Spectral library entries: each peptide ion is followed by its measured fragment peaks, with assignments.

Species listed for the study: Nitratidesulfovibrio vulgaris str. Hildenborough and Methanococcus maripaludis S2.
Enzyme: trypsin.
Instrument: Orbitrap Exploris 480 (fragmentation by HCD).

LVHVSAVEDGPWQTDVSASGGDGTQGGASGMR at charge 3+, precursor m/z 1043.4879
[175.120:179] [y1];[345.141:149] [internal QTD];[350.220:403] [b3];[363.183:212] [y3];[412.200:179] [internal PWQ];[449.289:275] [b4];[450.213:321] [y4];[536.322:143] [b5];[578.273:209] [y6];[589.349:162] [b6-H2O];
[607.359:303] [b6];[631.832:174];[632.336:195];[635.296:736] [y7];[685.297:125];[706.429:522] [b7];[709.859:162] [b13++];[710.362:171] [b13++ M+1];[760.383:127] [b14++];[760.886:134] [b14++ M+1];
[763.354:390] [y8];[808.895:138] [b15-H2O++];[809.392:232] [b15-NH3++];[817.897:237] [b15++];[818.399:331] [b15++ M+1];[835.471:304] [b8];[864.402:154] [y9];[921.425:651] [y10];[950.500:412] [b9];[1007.519:479] [b10];
[1036.451:216] [y11];[1093.475:409] [y12];[1150.495:876] [y13];[1237.530:999] [y14];[1290.649:322] [b12];[1308.568:448] [y15];[1395.600:828] [y16];[1418.719:147] [b13];[1419.718:169] [b13 M+1];[1495.669:143]
Confidence in the match: 99%

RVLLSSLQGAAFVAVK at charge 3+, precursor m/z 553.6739
[101.071:193] [immonium Q];[120.081:78] [immonium F];[129.103:52] [y1-H2O];[147.114:66] [y1];[173.130:61] [internal LS-CO];[201.125:41] [internal LS];[242.151:55] [internal LQ];[246.183:51] [y2];[310.699:107];[311.137:46];
[317.220:166] [y3];[319.704:76] [b6-H2O++];[347.175:41] [internal GAAF];[353.241:41];[369.263:110] [b3];[376.249:62] [b7-H2O++];[389.215:61];[416.289:113] [y4];[436.756:176];[446.244:52];
[458.205:55];[477.792:90] [b9++];[482.348:148] [b4];[517.276:87];[551.371:136] [b5-H2O];[557.274:48];[563.358:181] [y5];[569.380:124] [b5];[616.346:56];[628.419:99] [a6];
[634.394:257] [y6];[638.401:530] [b6-H2O];[656.412:999] [b6];[705.431:125] [y7];[741.502:207] [a7];[762.454:758] [y8];[769.496:515] [b7];[873.486:223] [y9-NH3];[890.513:238] [y9];[897.562:55] [b8]
Confidence in the match: 99%

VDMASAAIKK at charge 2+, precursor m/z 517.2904
[104.053:476] [immonium M];[129.102:432] [y1-H2O];[130.086:75] [y1-NH3];[136.076:57];[147.113:168] [y1];[169.098:161];[173.129:61];[175.090:72] [internal MA-CO];[187.108:352] [a2];[203.085:73] [internal MA];
[204.135:87];[215.103:643] [b2];[219.080:120] [internal DM-CO];[230.113:68] [internal ASA];[242.187:66] [internal IK];[247.075:78] [internal DM];[275.208:282] [y2];[278.682:75];[301.153:84] [internal ASAA];[343.199:96] [internal SAAI];
[346.144:189] [b3];[388.293:98] [y3];[410.242:293] [y8++];[414.238:81];[432.189:67];[459.331:87] [y4];[467.757:281] [y9++];[471.271:51];[508.283:69] [parent-H2O++];[530.368:188] [y5];
[547.220:103];[550.790:68];[617.400:791] [y6];[646.828:64];[660.303:54];[674.346:57];[688.437:999] [y7];[819.478:873] [y8];[828.430:115];[934.506:865] [y9]
Confidence in the match: 99%

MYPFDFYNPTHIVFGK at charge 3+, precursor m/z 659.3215
[104.053:187] [immonium M];[110.072:124] [immonium H];[120.081:194] [immonium F];[129.103:156] [y1-H2O];[136.076:295] [immonium Y];[147.113:89] [y1];[204.135:148] [y2];[217.135:330] [internal PF-CO];[222.095:266];[245.130:146] [internal PF];
[263.104:86] [internal FD];[267.117:999] [a2];[295.111:159] [b2];[351.205:240] [y3];[360.157:304] [internal PFD];[449.764:97] [y8++];[450.273:191] [y4];[479.229:88];[507.220:98];[548.325:74] [internal PTHIV];
[560.246:71];[561.286:234] [y14+++];[563.368:92];[598.325:90];[616.797:68];[642.292:80];[661.851:79] [y11++];[662.358:100] [y11++ M+1];[670.292:87] [internal PFDFY];[700.417:164] [y6];
[719.364:159] [y12++];[784.334:96] [internal PFDFYN];[792.904:134] [y13++];[841.428:170] [y14++];[841.926:202] [y14++ M+1];[896.977:74];[898.519:435] [y8];[1012.564:208] [y9];[1175.624:109] [y10];[1437.727:64] [y12]
Confidence in the match: 99%